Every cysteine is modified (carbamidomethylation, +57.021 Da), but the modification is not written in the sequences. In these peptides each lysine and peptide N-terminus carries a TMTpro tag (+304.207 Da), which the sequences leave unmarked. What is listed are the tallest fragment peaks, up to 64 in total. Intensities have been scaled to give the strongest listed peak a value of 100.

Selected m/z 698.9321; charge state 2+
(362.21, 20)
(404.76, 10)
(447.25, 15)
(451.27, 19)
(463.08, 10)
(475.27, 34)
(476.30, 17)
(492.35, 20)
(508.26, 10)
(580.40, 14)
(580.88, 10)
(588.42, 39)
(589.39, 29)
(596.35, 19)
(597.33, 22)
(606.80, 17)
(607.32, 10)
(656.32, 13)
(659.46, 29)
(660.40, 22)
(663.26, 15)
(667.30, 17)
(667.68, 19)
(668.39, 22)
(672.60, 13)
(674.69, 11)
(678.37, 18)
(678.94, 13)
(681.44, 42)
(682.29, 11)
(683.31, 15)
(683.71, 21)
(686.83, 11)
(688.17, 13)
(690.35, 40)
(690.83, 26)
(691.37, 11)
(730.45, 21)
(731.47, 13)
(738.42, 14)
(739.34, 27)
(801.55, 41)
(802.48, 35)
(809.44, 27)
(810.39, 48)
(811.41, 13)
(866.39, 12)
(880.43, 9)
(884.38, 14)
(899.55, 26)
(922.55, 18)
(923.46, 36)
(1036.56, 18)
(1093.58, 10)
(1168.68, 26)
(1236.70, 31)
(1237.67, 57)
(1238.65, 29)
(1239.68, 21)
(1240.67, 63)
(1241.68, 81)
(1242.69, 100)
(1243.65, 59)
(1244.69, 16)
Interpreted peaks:
b1: 362.21
a2: 447.25
b2: 475.27
b3: 588.42
y6: 596.35
b4: 659.46
y7: 667.30
precursor-H2O^2: 690.35
b5: 730.45
y8: 738.42
b6: 801.55
y9: 809.44
y10: 922.55
Sequences that fit:
1. GLLAAAPGLGPR, confident, 99%
Modifications: only the fixed ones
Mass error: -1.9 ppm
Share of listed intensity explained: 21%
Protein's organism: Homo sapiens
Observed mass: 1395.850 Da
Stretches of unproven order: P7-R12

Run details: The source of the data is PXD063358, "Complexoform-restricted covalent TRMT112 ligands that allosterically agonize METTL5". The sample was prepared from Homo sapiens. Ramos cells treated with competitors (50 µM, 3 h) then alkyne probes (10 µM, 1 h); lysate click-conjugated to biotin-azide, streptavidin-enriched, on-bead trypsin digest, TMT labelled, fractionated; C18 nanoLC, Orbitrap MS3-based TMT quantification. Conditions of this sample: strain: Ramos; material: cells; extract: streptavidin enrichment of probe-labelled proteins (protein-directed ABPP); method: TMT multiplex, MS3, Orbitrap; multiplexed conditions: DMSO or competitors FWG-1A, FWG-1B, FWG-2A, FWG-2B (50 µM, 3 h) followed by alkyne probes FWG-3A, FWG-3B, FWG-4A, FWG-4B (10 µM, 1 h); fraction: 10. Proteolytic enzyme: trypsin. Fragmentation was carried out by CID. Fragment masses are of low resolution, good to about 0.5 m/z.